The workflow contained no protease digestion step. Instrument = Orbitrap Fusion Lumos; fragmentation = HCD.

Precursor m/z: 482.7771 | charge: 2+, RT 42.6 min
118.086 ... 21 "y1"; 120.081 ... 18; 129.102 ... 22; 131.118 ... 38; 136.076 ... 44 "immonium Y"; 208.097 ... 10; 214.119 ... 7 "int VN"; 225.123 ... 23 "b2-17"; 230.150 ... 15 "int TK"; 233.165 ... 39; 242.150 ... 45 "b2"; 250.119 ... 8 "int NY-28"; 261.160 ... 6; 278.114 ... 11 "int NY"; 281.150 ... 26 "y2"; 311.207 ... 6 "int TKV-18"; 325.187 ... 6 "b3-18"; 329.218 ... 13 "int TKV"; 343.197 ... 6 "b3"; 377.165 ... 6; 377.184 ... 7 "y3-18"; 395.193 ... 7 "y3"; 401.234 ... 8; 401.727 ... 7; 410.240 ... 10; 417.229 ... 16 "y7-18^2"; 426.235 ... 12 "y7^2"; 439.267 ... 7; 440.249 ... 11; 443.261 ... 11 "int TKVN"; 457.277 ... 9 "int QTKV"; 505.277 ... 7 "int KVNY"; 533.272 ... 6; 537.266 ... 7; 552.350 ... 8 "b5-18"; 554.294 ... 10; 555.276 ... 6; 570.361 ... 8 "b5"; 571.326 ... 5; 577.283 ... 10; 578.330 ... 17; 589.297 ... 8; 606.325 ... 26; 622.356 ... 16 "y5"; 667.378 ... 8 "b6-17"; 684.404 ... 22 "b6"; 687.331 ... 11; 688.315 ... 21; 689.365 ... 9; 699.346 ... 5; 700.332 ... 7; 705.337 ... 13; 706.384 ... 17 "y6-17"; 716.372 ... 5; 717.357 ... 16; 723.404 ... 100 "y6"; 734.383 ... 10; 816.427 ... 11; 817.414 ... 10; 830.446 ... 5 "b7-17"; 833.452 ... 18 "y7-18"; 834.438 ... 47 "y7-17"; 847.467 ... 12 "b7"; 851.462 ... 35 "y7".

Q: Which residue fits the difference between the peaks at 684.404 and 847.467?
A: For a gap of 163.063, the match is tyrosine (Y), with residue mass 163.063.

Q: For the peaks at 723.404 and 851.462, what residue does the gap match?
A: The residue matching the gap of 128.058 is glutamine (Q), residue mass 128.059.

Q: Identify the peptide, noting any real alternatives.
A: IQTKVNYV (99%)

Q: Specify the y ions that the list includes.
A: y1, y2, y3, y5, y6 and y7.

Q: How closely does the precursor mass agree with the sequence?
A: The error is +0.7 ppm relative to the theoretical m/z of 482.7767.

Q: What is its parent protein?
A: AP-1 complex subunit beta-1 (AP1B1, Q10567), residues 399 to 406; number of other genes with the same peptide: 1.

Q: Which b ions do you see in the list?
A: b2, b3, b5, b6 and b7.